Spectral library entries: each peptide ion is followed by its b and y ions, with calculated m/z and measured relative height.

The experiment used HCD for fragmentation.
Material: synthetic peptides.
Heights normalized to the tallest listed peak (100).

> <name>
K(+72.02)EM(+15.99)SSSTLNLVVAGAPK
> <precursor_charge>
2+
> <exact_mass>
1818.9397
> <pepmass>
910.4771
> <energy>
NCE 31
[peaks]
147.113(24) [y1]
244.166(100) [y2]
315.203(27) [y3]
330.166(94) [b2]
372.224(47) [y4]
443.261(31) [y5]
477.201(24) [b3]
542.330(18) [y6]
564.233(4) [b4]
585.348(17) [y12 2+]
590.282(11) [b10 2+]
641.398(6) [y7]
651.265(17) [b5]
745.898(20) [y15 2+]
754.482(28) [y8]
868.525(7) [y9]
981.609(18) [y10]
1066.472(4) [b9]
1169.689(24) [y12]
1179.556(14) [b10]
1256.721(5) [y13]
1343.753(50) [y14]
1377.693(10) [b12]

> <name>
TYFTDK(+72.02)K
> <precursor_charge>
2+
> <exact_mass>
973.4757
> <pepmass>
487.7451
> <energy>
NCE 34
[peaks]
147.113(10) [y1]
265.118(24) [b2]
347.229(67) [y2]
355.690(1) [y5 2+]
412.187(2) [b3]
462.256(23) [y3]
563.304(39) [y4]
710.372(100) [y5]
873.435(8) [y6]

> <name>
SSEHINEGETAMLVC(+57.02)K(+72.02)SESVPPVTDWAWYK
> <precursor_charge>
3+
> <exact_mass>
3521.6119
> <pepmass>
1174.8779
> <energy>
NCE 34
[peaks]
147.113(7) [y1]
304.114(2) [b3]
310.176(8) [y2]
441.173(9) [b4]
496.255(7) [y3]
554.257(9) [b5]
567.293(7) [y4]
578.249(7) [b11 2+]
583.287(4) [y9 2+]
631.814(23) [y10 2+]
643.770(3) [b12 2+]
668.300(5) [b6]
700.312(2) [b13 2+]
753.372(10) [y5]
797.342(8) [b7]
854.364(4) [b8]
868.399(4) [y6]
969.446(9) [y7]
983.406(12) [b9]
1068.515(2) [y8]
1084.454(5) [b10]
1155.491(18) [b11]
1165.568(12) [y9]
1262.620(100) [y10]
1286.532(18) [b12]
1361.689(9) [y11]
1399.616(21) [b13]
1448.721(6) [y12]
1498.684(17) [b14]
1718.297(3) [y29 2+]

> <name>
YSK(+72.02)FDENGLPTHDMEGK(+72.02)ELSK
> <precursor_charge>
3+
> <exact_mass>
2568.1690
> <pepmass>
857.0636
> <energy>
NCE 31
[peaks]
147.113(59) [y1]
234.145(34) [y2]
251.103(47) [b2]
347.229(31) [y3]
451.219(84) [b3]
476.271(29) [y4]
507.214(1) [b8 2+]
598.287(35) [b4]
623.293(50) [y10 2+]
673.816(2) [y11 2+]
676.388(8) [y5]
722.343(90) [y12 2+]
733.409(45) [y6]
778.885(7) [y13 2+]
807.396(40) [y14 2+]
862.452(2) [y7]
864.417(37) [y15 2+]
928.938(14) [y16 2+]
947.402(1) [b16 2+]
986.452(86) [y17 2+]
993.492(24) [y8]
1013.421(4) [b8]
1059.986(72) [y18 2+]
1108.519(35) [y9]
1126.505(2) [b9]
1160.044(16) [y19 2+]
1203.560(3) [y20 2+]
1245.578(6) [y10]
1346.626(8) [y11]
1443.678(100) [y12]
1556.762(3) [y13]

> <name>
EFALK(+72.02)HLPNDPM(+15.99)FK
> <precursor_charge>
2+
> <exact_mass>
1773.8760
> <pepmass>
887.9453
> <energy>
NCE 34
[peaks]
147.113(21) [y1]
277.118(25) [b2]
294.181(22) [y2]
348.155(38) [b3]
441.217(5) [y3]
461.239(9) [b4]
538.269(100) [y4]
657.829(5) [y10 2+]
661.356(13) [b5]
798.414(45) [b6]
864.392(57) [y7]
911.499(41) [b7]
977.476(22) [y8]
1114.535(18) [y9]
1237.621(17) [b10]

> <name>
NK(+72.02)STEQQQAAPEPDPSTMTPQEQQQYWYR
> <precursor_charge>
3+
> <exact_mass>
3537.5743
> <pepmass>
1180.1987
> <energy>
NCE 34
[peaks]
175.119(53) [y1]
315.166(32) [b2]
338.182(24) [y2]
524.262(25) [y3]
687.325(13) [y4]
815.383(17) [y5]
888.406(10) [b7]
943.442(11) [y6]
971.941(12) [y15 2+]
1071.501(25) [y7]
1158.539(12) [b10]
1200.543(23) [y8]
1425.655(74) [y10]
1426.636(100) [b25 2+]

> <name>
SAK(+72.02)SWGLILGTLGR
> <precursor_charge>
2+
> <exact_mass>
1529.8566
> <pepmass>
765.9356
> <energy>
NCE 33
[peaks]
159.076(7) [b2]
175.119(26) [y1]
232.140(7) [y2]
345.224(7) [y3]
359.193(44) [b3]
446.225(10) [b4]
446.272(6) [y4]
503.294(38) [y5]
616.378(38) [y6]
729.462(43) [y7]
842.546(19) [y8]
899.567(99) [y9]
1085.647(54) [y10]
1172.679(100) [y11]
1372.795(4) [y12]

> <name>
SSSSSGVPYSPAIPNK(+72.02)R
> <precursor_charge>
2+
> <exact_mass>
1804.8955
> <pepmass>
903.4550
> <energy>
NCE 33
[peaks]
175.071(3) [b2]
175.119(6) [y1]
262.103(1) [b3]
477.772(1) [y8 2+]
493.189(2) [b6]
586.331(32) [y4]
592.257(2) [b7]
699.415(2) [y5]
770.452(1) [y6]
867.505(18) [y7]
939.405(1) [b10]
954.537(11) [y8]
1117.600(3) [y9]
1214.653(100) [y10]
1313.721(2) [y11]
1370.743(2) [y12]
1457.775(1) [y13]

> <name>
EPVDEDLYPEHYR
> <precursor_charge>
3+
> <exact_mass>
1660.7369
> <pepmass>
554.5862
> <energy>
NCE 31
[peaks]
175.119(36) [y1]
227.103(14) [b2]
238.124(10) [y3 2+]
302.646(2) [y4 2+]
326.171(2) [b3]
338.182(7) [y2]
351.172(48) [y5 2+]
432.704(14) [y6 2+]
441.198(8) [b4]
475.241(14) [y3]
570.241(1) [b5]
604.284(12) [y4]
611.280(3) [y9 2+]
668.794(4) [y10 2+]
701.337(100) [y5]
718.328(10) [y11 2+]
766.854(1) [y12 2+]
798.352(2) [b7]
864.400(26) [y6]
961.415(7) [b8]
977.484(6) [y7]
1092.511(2) [y8]
1187.510(1) [b10]

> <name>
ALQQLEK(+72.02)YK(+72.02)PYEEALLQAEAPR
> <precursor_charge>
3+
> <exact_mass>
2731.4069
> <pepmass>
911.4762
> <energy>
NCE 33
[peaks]
175.119(90) [y1]
185.128(35) [b2]
272.172(90) [y2]
313.187(39) [b3]
343.209(66) [y3]
472.251(18) [y4]
543.289(59) [y5]
671.347(88) [y6]
784.431(100) [y7]
883.488(47) [b7]
897.515(57) [y8]
968.552(47) [y9]
1046.552(52) [b8]
1097.595(35) [y10]
1226.638(51) [y11]
1246.668(42) [b9]
1389.701(27) [y12]
1486.754(93) [y13]